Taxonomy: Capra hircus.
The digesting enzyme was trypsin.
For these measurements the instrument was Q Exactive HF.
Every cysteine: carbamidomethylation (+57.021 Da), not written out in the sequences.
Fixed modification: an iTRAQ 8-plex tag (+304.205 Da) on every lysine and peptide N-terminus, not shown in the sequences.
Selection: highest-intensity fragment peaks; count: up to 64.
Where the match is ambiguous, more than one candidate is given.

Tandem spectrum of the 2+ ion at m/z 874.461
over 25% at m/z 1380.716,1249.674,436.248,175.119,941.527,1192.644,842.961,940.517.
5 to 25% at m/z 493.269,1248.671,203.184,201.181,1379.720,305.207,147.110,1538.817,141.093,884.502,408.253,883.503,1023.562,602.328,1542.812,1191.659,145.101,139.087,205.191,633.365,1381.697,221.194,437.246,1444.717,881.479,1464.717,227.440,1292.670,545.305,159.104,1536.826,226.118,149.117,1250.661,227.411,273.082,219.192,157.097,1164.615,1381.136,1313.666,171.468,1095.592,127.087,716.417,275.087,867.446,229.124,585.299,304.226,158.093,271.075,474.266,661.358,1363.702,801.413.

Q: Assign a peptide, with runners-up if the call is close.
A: {"MGPAM(ox)GPALGAGIER": "99%"}

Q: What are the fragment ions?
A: {"b1+": 436.248, "y1+": 175.119, "y10+": 940.517, "b2+": 493.269, "y14-CH4SO+": 1248.671, "a1+": 408.253, "y9+": 883.503, "y11-CH4SO+": 1023.562, "y6+": 602.328, "a4+": 633.365, "y5+": 545.305, "int(GPA)": 226.118, "b12-H2O+": 1313.666, "y6-NH3+": 585.299, "y1-NH3+": 158.093, "y4+": 474.266, "b4+": 661.358}

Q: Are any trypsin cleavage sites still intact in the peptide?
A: None.